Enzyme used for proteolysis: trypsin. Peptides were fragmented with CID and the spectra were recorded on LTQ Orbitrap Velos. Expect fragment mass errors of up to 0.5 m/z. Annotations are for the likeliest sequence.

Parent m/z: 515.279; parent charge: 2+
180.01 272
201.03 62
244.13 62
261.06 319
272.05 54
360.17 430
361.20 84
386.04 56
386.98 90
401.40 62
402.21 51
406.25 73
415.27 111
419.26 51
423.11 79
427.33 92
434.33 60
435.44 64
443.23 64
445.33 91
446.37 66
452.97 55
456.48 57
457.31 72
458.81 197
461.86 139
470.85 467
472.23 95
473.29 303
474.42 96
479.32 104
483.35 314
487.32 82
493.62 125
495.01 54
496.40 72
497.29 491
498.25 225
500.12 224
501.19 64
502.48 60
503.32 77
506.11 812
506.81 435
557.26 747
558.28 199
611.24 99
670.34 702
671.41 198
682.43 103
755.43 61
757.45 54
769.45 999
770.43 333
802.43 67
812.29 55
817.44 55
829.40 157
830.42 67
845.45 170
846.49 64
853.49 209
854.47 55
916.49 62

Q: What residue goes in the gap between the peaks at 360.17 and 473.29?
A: The residue matching the gap of 113.12 is leucine or isoleucine (L/I), residue mass 113.08.

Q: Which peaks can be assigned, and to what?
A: 261.06 [b2]; 272.05 [y2-NH3]; 360.17 [b3]; 361.20 [b3 isotope]; 443.23 [y4]; 445.33 [a4]; 458.81 [y9++]; 473.29 [b4]; 474.42 [b4 isotope]; 500.12 [y5]; 501.19 [y5 isotope]; 506.11 [prec-H2O++]; 557.26 [y6]; 558.28 [y6 isotope]; 670.34 [y7]; 671.41 [y7 isotope]; 769.45 [y8]; 770.43 [y8 isotope]; 916.49 [y9]

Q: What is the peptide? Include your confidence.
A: {"IM[+15.9949]VIGGGPNR": 0.99}